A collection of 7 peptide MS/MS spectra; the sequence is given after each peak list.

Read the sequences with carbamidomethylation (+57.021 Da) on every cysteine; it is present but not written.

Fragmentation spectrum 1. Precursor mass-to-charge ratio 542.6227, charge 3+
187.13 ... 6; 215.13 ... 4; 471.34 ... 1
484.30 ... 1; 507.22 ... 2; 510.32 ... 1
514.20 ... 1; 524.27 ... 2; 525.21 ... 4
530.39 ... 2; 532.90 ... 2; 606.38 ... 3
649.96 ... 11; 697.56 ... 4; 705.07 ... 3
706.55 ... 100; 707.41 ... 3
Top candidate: TILSLMTAEIHPDGK
Reliability: high
Formula: C71H120N18O23S
Backbone bonds with an ion: 2 of 14
Stretches of unproven order: T1-I2, S4-K15
Interpreted peaks:
187.13 ... 6 = ?; 215.13 ... 4 = b_2; 471.34 ... 1 = ?
484.30 ... 1 = ?; 507.22 ... 2 = ?; 510.32 ... 1 = ?
514.20 ... 1 = ?; 524.27 ... 2 = ?; 525.21 ... 4 = ?
530.39 ... 2 = ?; 532.90 ... 2 = ?; 606.38 ... 3 = ?
649.96 ... 11 = y_12^2+; 697.56 ... 4 = y_13-H2O^2+; 705.07 ... 3 = ?
706.55 ... 100 = y_13^2+; 707.41 ... 3 = ?

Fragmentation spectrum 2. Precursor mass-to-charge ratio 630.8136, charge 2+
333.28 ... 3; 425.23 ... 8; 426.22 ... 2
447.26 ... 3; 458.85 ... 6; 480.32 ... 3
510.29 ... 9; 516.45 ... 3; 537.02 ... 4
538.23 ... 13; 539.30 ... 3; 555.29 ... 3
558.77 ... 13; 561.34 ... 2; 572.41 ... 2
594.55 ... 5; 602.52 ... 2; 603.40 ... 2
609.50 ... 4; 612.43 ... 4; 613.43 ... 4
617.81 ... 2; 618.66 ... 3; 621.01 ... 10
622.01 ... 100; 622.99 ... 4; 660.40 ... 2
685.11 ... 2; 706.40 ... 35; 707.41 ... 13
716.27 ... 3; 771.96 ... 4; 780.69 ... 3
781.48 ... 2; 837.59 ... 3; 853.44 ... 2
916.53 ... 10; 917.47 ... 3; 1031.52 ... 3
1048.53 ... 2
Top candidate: QTDPLPEFSAR
Reliability: very high
Formula: C55H85N15O19
Backbone bonds with an ion: 5 of 10
Stretches of unproven order: Q1-T2, P4-L5, P6-E7, S9-R11
Interpreted peaks:
333.28 ... 3 = y_3; 425.23 ... 8 = b_4-NH3; 426.22 ... 2 = b_4-NH3 13C
447.26 ... 3 = ?; 458.85 ... 6 = y_8^2+; 480.32 ... 3 = y_4
510.29 ... 9 = ?; 516.45 ... 3 = y_9^2+; 537.02 ... 4 = ?
538.23 ... 13 = b_5-NH3; 539.30 ... 3 = b_5-NH3 13C; 555.29 ... 3 = b_5
558.77 ... 13 = ?; 561.34 ... 2 = ?; 572.41 ... 2 = ?
594.55 ... 5 = ?; 602.52 ... 2 = ?; 603.40 ... 2 = ?
609.50 ... 4 = ?; 612.43 ... 4 = ?; 613.43 ... 4 = ?
617.81 ... 2 = ?; 618.66 ... 3 = ?; 621.01 ... 10 = ?
622.01 ... 100 = parent-H2O^2+; 622.99 ... 4 = ?; 660.40 ... 2 = ?
685.11 ... 2 = ?; 706.40 ... 35 = y_6; 707.41 ... 13 = y_6 13C
716.27 ... 3 = ?; 771.96 ... 4 = ?; 780.69 ... 3 = ?
781.48 ... 2 = ?; 837.59 ... 3 = ?; 853.44 ... 2 = ?
916.53 ... 10 = y_8; 917.47 ... 3 = y_8 13C; 1031.52 ... 3 = y_9
1048.53 ... 2 = ?

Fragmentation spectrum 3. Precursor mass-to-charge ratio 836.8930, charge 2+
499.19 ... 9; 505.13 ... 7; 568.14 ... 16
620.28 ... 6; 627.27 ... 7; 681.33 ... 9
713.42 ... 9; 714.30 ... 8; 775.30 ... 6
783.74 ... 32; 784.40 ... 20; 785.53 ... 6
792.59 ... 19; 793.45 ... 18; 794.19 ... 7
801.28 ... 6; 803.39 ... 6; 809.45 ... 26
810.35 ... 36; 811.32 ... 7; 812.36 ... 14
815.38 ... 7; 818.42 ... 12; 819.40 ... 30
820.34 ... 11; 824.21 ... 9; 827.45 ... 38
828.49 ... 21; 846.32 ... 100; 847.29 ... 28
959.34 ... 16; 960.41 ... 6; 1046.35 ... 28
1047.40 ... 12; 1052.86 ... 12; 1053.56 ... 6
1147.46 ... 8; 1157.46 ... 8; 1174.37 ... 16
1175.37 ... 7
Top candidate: AENALQSLPEDSNER
Reliability: very high
Formula: C67H109N21O29
Backbone bonds with an ion: 7 of 14
Stretches of unproven order: E2-L5, P9-E10, S12-R15
Interpreted peaks:
499.19 ... 9 = b_5; 505.13 ... 7 = y_4; 568.14 ... 16 = ?
620.28 ... 6 = y_5; 627.27 ... 7 = b_6; 681.33 ... 9 = ?
713.42 ... 9 = ?; 714.30 ... 8 = b_7; 775.30 ... 6 = ?
783.74 ... 32 = ?; 784.40 ... 20 = ?; 785.53 ... 6 = ?
792.59 ... 19 = ?; 793.45 ... 18 = ?; 794.19 ... 7 = ?
801.28 ... 6 = y_14^2+; 803.39 ... 6 = ?; 809.45 ... 26 = ?
810.35 ... 36 = b_8-NH3; 811.32 ... 7 = b_8-NH3 13C; 812.36 ... 14 = ?
815.38 ... 7 = ?; 818.42 ... 12 = ?; 819.40 ... 30 = ?
820.34 ... 11 = ?; 824.21 ... 9 = ?; 827.45 ... 38 = b_8
828.49 ... 21 = b_8 13C; 846.32 ... 100 = y_7; 847.29 ... 28 = y_7 13C
959.34 ... 16 = y_8; 960.41 ... 6 = y_8 13C; 1046.35 ... 28 = y_9
1047.40 ... 12 = y_9 13C; 1052.86 ... 12 = ?; 1053.56 ... 6 = b_10
1147.46 ... 8 = ?; 1157.46 ... 8 = y_10-NH3; 1174.37 ... 16 = y_10
1175.37 ... 7 = y_10 13C

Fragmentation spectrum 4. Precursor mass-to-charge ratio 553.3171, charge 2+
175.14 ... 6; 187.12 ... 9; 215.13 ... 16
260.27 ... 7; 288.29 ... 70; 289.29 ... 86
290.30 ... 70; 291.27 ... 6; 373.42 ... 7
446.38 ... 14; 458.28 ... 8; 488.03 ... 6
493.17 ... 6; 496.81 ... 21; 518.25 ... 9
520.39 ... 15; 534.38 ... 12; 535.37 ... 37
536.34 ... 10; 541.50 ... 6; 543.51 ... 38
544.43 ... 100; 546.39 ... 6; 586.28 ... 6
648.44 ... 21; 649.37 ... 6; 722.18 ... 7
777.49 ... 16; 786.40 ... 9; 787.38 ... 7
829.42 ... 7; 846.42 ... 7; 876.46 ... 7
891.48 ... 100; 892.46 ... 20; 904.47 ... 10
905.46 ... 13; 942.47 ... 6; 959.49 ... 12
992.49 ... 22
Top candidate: ITNEQFLLK
Reliability: very high
Formula: C51H84N12O15
Backbone bonds with an ion: 8 of 8
Stretches of unproven order: none
Interpreted peaks:
175.14 ... 6 = ?; 187.12 ... 9 = a_2; 215.13 ... 16 = b_2
260.27 ... 7 = y_2; 288.29 ... 70 = ?; 289.29 ... 86 = ?
290.30 ... 70 = ?; 291.27 ... 6 = ?; 373.42 ... 7 = y_3
446.38 ... 14 = y_7^2+; 458.28 ... 8 = b_4; 488.03 ... 6 = ?
493.17 ... 6 = ?; 496.81 ... 21 = y_8^2+; 518.25 ... 9 = ?
520.39 ... 15 = y_4; 534.38 ... 12 = ?; 535.37 ... 37 = ?
536.34 ... 10 = ?; 541.50 ... 6 = ?; 543.51 ... 38 = ?
544.43 ... 100 = parent-H2O^2+; 546.39 ... 6 = ?; 586.28 ... 6 = b_5
648.44 ... 21 = y_5; 649.37 ... 6 = y_5 13C; 722.18 ... 7 = ?
777.49 ... 16 = y_6; 786.40 ... 9 = ?; 787.38 ... 7 = ?
829.42 ... 7 = b_7-NH3; 846.42 ... 7 = b_7; 876.46 ... 7 = ?
891.48 ... 100 = y_7; 892.46 ... 20 = y_7 13C; 904.47 ... 10 = ?
905.46 ... 13 = ?; 942.47 ... 6 = b_8-NH3; 959.49 ... 12 = b_8
992.49 ... 22 = y_8

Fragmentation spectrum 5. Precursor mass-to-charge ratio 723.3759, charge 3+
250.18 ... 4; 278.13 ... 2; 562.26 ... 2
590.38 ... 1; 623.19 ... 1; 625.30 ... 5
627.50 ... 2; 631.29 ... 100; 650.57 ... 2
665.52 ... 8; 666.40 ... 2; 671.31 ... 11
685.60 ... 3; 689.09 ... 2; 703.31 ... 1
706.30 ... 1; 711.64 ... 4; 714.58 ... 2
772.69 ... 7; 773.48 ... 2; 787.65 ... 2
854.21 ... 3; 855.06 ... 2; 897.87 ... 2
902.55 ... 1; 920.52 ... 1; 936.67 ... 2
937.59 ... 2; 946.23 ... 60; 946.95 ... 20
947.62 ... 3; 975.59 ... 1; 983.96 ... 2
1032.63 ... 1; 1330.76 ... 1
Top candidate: NYPSYVDPGTVPRPEIVHK
Reliability: high
Formula: C99H150N26O29
Backbone bonds with an ion: 6 of 18
Stretches of unproven order: Y5-D7, G9-K19
Interpreted peaks:
250.18 ... 4 = a_2; 278.13 ... 2 = b_2; 562.26 ... 2 = ?
590.38 ... 1 = ?; 623.19 ... 1 = ?; 625.30 ... 5 = ?
627.50 ... 2 = ?; 631.29 ... 100 = y_17^3+; 650.57 ... 2 = ?
665.52 ... 8 = y_12^2+; 666.40 ... 2 = ?; 671.31 ... 11 = ?
685.60 ... 3 = y_18^3+; 689.09 ... 2 = ?; 703.31 ... 1 = ?
706.30 ... 1 = ?; 711.64 ... 4 = ?; 714.58 ... 2 = ?
772.69 ... 7 = ?; 773.48 ... 2 = ?; 787.65 ... 2 = ?
854.21 ... 3 = y_15^2+; 855.06 ... 2 = ?; 897.87 ... 2 = y_16^2+
902.55 ... 1 = ?; 920.52 ... 1 = ?; 936.67 ... 2 = b_8
937.59 ... 2 = ?; 946.23 ... 60 = y_17^2+; 946.95 ... 20 = ?
947.62 ... 3 = ?; 975.59 ... 1 = ?; 983.96 ... 2 = ?
1032.63 ... 1 = ?; 1330.76 ... 1 = ?

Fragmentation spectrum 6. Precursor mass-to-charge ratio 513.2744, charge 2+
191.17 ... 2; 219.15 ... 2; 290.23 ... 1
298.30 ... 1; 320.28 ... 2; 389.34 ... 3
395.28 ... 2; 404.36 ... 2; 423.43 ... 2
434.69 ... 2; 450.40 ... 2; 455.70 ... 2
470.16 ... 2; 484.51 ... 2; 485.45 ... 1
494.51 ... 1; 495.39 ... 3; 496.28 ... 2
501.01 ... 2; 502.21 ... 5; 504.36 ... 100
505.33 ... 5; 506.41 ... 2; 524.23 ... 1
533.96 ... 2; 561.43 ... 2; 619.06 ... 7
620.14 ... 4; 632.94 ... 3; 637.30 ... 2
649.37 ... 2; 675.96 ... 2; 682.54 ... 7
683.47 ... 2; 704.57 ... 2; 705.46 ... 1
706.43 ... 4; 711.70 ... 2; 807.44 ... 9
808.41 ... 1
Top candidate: AFTGFIVDR
Reliability: very high
Formula: C48H72N12O13
Backbone bonds with an ion: 5 of 8
Stretches of unproven order: A1-F2, V7-R9
Interpreted peaks:
191.17 ... 2 = ?; 219.15 ... 2 = b_2; 290.23 ... 1 = ?
298.30 ... 1 = ?; 320.28 ... 2 = ?; 389.34 ... 3 = y_3
395.28 ... 2 = ?; 404.36 ... 2 = y_7^2+; 423.43 ... 2 = ?
434.69 ... 2 = ?; 450.40 ... 2 = ?; 455.70 ... 2 = ?
470.16 ... 2 = ?; 484.51 ... 2 = ?; 485.45 ... 1 = ?
494.51 ... 1 = ?; 495.39 ... 3 = ?; 496.28 ... 2 = ?
501.01 ... 2 = ?; 502.21 ... 5 = y_4; 504.36 ... 100 = parent-H2O^2+
505.33 ... 5 = ?; 506.41 ... 2 = ?; 524.23 ... 1 = ?
533.96 ... 2 = ?; 561.43 ... 2 = ?; 619.06 ... 7 = ?
620.14 ... 4 = ?; 632.94 ... 3 = ?; 637.30 ... 2 = ?
649.37 ... 2 = y_5; 675.96 ... 2 = ?; 682.54 ... 7 = ?
683.47 ... 2 = ?; 704.57 ... 2 = ?; 705.46 ... 1 = ?
706.43 ... 4 = y_6; 711.70 ... 2 = ?; 807.44 ... 9 = y_7
808.41 ... 1 = y_7 13C

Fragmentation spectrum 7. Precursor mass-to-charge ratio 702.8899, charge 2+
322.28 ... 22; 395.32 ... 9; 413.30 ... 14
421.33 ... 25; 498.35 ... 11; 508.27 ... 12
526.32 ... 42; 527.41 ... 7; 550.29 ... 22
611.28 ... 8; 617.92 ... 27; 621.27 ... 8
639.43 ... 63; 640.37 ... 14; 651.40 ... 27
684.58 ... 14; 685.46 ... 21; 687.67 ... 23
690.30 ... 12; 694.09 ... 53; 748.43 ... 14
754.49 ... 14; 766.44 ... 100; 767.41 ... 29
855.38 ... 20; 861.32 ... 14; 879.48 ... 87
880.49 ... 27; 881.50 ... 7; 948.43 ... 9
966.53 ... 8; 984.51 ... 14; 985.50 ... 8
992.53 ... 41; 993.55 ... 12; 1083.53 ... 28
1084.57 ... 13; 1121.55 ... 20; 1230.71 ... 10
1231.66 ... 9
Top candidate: GLLELIDTEVFR
Reliability: very high
Formula: C64H105N15O20
Backbone bonds with an ion: 10 of 11
Stretches of unproven order: G1-L2
Interpreted peaks:
322.28 ... 22 = y_2; 395.32 ... 9 = b_4-H2O; 413.30 ... 14 = b_4
421.33 ... 25 = y_3; 498.35 ... 11 = a_5; 508.27 ... 12 = b_5-H2O
526.32 ... 42 = b_5; 527.41 ... 7 = b_5 13C; 550.29 ... 22 = y_4
611.28 ... 8 = ?; 617.92 ... 27 = y_10^2+; 621.27 ... 8 = ?
639.43 ... 63 = b_6; 640.37 ... 14 = b_6 13C; 651.40 ... 27 = y_5
684.58 ... 14 = ?; 685.46 ... 21 = ?; 687.67 ... 23 = ?
690.30 ... 12 = ?; 694.09 ... 53 = parent-H2O^2+; 748.43 ... 14 = y_6-H2O
754.49 ... 14 = b_7; 766.44 ... 100 = y_6; 767.41 ... 29 = y_6 13C
855.38 ... 20 = b_8; 861.32 ... 14 = ?; 879.48 ... 87 = y_7
880.49 ... 27 = y_7 13C; 881.50 ... 7 = ?; 948.43 ... 9 = ?
966.53 ... 8 = b_9-H2O; 984.51 ... 14 = b_9; 985.50 ... 8 = b_9 13C
992.53 ... 41 = y_8; 993.55 ... 12 = y_8 13C; 1083.53 ... 28 = b_10
1084.57 ... 13 = b_10 13C; 1121.55 ... 20 = y_9; 1230.71 ... 10 = b_11
1231.66 ... 9 = b_11 13C

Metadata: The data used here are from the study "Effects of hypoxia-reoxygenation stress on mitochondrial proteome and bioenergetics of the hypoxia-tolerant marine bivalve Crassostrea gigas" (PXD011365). Source organism: Magallana gigas. The digestion used trypsin. Low-resolution MS/MS; allow 0.5 m/z on fragment masses.